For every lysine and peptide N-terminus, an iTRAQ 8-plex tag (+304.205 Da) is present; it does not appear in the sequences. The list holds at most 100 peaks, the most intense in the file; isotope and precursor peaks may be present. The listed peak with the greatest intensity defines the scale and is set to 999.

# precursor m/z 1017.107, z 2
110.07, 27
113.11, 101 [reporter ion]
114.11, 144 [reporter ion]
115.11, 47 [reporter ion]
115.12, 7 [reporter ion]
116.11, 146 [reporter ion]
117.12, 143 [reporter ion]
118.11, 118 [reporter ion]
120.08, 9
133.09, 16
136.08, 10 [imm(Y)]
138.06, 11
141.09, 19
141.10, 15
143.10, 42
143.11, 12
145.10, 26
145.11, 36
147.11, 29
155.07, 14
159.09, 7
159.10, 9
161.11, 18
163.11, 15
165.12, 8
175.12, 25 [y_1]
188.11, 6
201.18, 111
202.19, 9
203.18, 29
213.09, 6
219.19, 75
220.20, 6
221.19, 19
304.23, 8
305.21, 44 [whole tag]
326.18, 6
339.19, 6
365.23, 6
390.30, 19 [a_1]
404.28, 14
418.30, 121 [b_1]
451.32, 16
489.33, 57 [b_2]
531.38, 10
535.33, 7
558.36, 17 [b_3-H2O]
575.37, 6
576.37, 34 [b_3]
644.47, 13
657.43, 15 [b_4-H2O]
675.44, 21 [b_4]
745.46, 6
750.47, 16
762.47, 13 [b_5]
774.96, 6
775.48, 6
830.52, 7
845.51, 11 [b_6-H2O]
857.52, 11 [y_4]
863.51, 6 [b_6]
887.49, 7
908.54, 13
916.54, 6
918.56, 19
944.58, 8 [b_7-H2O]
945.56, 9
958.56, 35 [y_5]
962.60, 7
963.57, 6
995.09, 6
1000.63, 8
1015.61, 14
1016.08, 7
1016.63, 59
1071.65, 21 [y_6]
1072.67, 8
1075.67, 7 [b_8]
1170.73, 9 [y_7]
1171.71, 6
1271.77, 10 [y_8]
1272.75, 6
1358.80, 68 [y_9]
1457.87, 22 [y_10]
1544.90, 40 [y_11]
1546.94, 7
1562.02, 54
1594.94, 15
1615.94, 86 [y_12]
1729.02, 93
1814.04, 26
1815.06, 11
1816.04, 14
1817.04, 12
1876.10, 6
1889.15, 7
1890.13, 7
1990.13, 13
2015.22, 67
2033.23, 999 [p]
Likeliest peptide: LASVSTVLTSKYR
Reliability: 99%
PTMs: only the fixed ones
Chemical formula: C77[13C]14H157N23[15N]2O26
Monoisotopic mass: 2032.2142 Da
Explained intensity: 66%
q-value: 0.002
From protein: Hemoglobin subunit alpha (HBA1, P69905)
Location: 130-142
Species: Homo sapiens
Neutral mass: 2032.199 Da
Order not shown by the fragments: S10-Y12

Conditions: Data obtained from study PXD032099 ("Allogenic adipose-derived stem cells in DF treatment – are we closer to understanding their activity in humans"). The sample derives from Homo sapiens. The sample: material: wound scraping; clinical group: neuropathic diabetic foot ulcer. The sample was digested using trypsin. What were the spectra measured on? Q Exactive. Processing: isotope clusters collapsed and converted to charge 1; other peaks left as measured.